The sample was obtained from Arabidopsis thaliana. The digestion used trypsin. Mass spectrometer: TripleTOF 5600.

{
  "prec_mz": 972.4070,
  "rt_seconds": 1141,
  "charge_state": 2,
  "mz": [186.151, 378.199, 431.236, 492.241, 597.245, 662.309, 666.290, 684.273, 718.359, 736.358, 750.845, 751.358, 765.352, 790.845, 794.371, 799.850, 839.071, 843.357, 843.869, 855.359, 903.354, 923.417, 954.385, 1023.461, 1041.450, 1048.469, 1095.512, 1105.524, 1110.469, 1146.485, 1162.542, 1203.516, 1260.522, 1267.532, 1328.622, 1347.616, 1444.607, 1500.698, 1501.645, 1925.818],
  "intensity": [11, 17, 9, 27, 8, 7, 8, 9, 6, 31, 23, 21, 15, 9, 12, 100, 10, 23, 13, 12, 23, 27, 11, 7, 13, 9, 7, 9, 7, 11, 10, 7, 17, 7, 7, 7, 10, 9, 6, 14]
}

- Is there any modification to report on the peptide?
  Yes. To report: phosphorylation on S13.

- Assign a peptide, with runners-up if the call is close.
  EESPGPSGGGSVS(+79.97)PFNSSGK
Confidence: confident, 98%

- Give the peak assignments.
  378.199 → y(4)
492.241 → y(5)
597.245 → b(6)
684.273 → b(7)
718.359 → y(7)-H2O
736.358 → y(7)
750.845 → y(17)-H3PO4 2+
790.845 → y(17)-H2O 2+
794.371 → y(18)-H3PO4 2+
799.850 → y(17) 2+
843.357 → y(18) 2+
855.359 → b(10)
903.354 → y(8)
923.417 → p-H3PO4 2+
1041.450 → b(12)
1105.524 → y(12)-H3PO4
1110.469 → b(13)-H3PO4
1146.485 → y(11)
1162.542 → y(13)-H3PO4
1203.516 → y(12)
1260.522 → y(13)
1444.607 → y(15)
1500.698 → y(17)-H3PO4
1501.645 → y(16)

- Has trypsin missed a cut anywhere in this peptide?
  Missed cleavages: none.

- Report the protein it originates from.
  KH domain-containing protein At2g38610 (At2g38610, Q9ZVI3), residues 261 to 280 (not unique: other genes encoding it, 1).

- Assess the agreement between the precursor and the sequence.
  Compared with the calculated m/z (972.4046), the error amounts to +2.5 ppm.